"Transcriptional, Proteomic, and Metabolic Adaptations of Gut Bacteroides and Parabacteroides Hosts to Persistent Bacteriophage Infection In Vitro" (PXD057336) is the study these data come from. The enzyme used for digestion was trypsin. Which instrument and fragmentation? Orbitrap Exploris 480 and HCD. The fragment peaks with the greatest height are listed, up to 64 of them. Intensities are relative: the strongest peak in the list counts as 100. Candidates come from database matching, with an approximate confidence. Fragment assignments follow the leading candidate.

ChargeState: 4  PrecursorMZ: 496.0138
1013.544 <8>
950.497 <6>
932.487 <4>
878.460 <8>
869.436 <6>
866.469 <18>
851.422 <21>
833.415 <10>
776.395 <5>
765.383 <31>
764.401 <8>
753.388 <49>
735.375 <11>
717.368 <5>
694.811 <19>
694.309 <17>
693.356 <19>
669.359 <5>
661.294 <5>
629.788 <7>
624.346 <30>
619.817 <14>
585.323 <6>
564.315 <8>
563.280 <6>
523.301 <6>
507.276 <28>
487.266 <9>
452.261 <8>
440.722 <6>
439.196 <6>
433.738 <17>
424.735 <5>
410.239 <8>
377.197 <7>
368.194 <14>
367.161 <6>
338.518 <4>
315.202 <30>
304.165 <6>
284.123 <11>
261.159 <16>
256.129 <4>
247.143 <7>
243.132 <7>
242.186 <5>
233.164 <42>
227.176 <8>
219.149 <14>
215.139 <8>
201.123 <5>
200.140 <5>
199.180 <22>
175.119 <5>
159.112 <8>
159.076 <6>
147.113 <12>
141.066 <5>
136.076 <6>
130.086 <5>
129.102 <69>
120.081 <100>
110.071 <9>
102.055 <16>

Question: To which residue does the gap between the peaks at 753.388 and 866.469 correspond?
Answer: That is a gap of 113.081, so it matches leucine or isoleucine (L/I) (residue mass 113.084).

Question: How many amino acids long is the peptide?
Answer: 19 residues long.

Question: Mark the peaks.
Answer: 102.055 [a(1)], 110.071 [immonium H], 120.081 [immonium F], 129.102 [y(1)-H2O], 130.086 [y(1)-NH3], 147.113 [y(1)], 159.076 [a(2)], 200.140 [y(2)-H2O], 201.123 [y(2)-NH3], 215.139 [int. LE-CO], 219.149 [int. VF-CO], 233.164 [int. FL-CO], 242.186 [int. LK], 243.132 [int. LE], 247.143 [int. VF], 261.159 [int. FL], 284.123 [int. PGE], 304.165 [y(6)-NH3 2+], 315.202 [y(3)], 338.518 [y(9) 3+], 368.194 [y(7)-H2O 2+], 377.197 [y(7) 2+], 410.239 [b(4)-H2O], 424.735 [y(8)-H2O 2+], 433.738 [y(8) 2+], 439.196 [int. ETAH], 452.261 [y(4)], 507.276 [y(9) 2+], 523.301 [y(5)], 564.315 [b(6)-H2O], 585.323 [y(11) 2+], 624.346 [y(6)], 693.356 [b(7)-H2O], 735.375 [y(7)-H2O], 753.388 [y(7)], 851.422 [b(9)-H2O], 866.469 [y(8)], 869.436 [b(9)], 950.497 [b(10)-H2O], 1013.544 [y(9)]

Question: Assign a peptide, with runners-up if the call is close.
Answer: EGLKPGETGVFLETAHPAK
P(correct): 99%